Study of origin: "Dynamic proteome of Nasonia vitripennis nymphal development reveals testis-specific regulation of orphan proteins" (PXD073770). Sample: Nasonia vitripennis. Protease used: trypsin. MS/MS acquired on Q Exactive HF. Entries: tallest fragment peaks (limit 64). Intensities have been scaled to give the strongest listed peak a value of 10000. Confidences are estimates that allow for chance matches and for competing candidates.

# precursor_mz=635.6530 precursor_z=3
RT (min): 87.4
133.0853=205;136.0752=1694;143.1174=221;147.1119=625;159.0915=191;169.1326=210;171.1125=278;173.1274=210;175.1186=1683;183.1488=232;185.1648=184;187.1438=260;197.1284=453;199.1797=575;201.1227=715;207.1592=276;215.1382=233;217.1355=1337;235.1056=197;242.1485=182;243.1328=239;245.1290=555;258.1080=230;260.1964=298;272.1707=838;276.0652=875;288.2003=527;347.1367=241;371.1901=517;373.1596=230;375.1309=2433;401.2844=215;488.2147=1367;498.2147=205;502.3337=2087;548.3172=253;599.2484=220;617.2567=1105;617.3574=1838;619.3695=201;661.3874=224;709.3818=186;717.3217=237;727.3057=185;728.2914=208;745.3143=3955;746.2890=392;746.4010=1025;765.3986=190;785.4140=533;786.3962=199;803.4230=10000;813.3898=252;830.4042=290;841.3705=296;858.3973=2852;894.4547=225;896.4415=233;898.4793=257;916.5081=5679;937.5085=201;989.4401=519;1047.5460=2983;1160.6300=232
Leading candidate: C[+57.0215]DVIEQIMIGEDTILR
Probability correct: 0.99
Mods: carbamidomethylation on C1 | Formula: C80H137N21O28S2 | Theoretical neutral mass: 1903.9383 Da | Mass error: -0.6 ppm | Share of listed intensity explained: 83% | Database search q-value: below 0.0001 | From protein: T-complex protein 1 subunit beta (A0A7M7LNN9)
Annotated peaks:
| m/z | ion |
|---|---|
| 143.1174 | internal-IG-28 |
| 171.1125 | internal-IG |
| 175.1186 | y1 |
| 187.1438 | internal-TI-28 |
| 197.1284 | internal-TI-18 |
| 215.1382 | internal-TI |
| 217.1355 | internal-IM-28 |
| 242.1485 | internal-QI |
| 243.1328 | internal-IE |
| 245.1290 | internal-IM |
| 258.1080 | internal-EQ |
| 276.0652 | b2 |
| 288.2003 | y2 |
| 347.1367 | a3 |
| 371.1901 | internal-IEQ |
| 375.1309 | b3 |
| 401.2844 | y3 |
| 488.2147 | b4 |
| 502.3337 | y4 |
| 599.2484 | b5-18 |
| 617.2567 | b5 |
| 617.3574 | y5 |
| 717.3217 | a6 |
| 727.3057 | b6-18 |
| 728.2914 | b6-17 |
| 745.3143 | b6 |
| 746.4010 | y6 |
| 785.4140 | y7-18 |
| 786.3962 | y7-17 |
| 803.4230 | y7 |
| 830.4042 | a7 |
| 841.3705 | b7-17 |
| 858.3973 | b7 |
| 916.5081 | y8 |
| 989.4401 | b8 |
| 1047.5460 | y9 |
| 1160.6300 | y10 |